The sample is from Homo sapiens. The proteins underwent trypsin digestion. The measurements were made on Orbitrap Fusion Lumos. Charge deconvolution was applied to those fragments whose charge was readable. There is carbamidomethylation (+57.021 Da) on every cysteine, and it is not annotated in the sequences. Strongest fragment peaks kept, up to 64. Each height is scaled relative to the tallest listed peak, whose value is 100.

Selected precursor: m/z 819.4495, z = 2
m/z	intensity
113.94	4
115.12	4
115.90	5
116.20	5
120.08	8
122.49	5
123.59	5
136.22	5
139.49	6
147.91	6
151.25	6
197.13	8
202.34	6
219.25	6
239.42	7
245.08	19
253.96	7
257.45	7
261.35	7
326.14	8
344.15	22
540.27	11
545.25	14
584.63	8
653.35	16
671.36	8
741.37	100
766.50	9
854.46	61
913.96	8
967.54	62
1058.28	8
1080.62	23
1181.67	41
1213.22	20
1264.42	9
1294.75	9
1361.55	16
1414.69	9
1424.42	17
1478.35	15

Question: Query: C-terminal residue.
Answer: Lysine [K].

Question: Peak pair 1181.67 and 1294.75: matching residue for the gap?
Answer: The gap is 113.08, which matches leucine or isoleucine (L/I), residue mass 113.08.

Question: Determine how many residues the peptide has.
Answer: 15 amino acid residues.

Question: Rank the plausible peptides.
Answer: EDVLTLLLPVMGDSK[+8.0142] (confident)

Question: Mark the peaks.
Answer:
internal-PV 197.13
b2 245.08
b3-H2O 326.14
b3 344.15
b5-H2O 540.27
y5 545.25
b6-H2O 653.35
b6 671.36
y7 741.37
y8 854.46
y9 967.54
y10 1080.62
y11 1181.67
y12 1294.75

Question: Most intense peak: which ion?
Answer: m/z 741.37 is assigned as y7, that is, the last 7 residues (PVMGDSK), charge 1+.

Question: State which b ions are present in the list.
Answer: b2, b3 and b6.

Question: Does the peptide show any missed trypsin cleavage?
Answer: Missed sites: 0.

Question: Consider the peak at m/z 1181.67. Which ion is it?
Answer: m/z 1181.67, ion y11, the last 11 residues (TLLLPVMGDSK), charge 1+.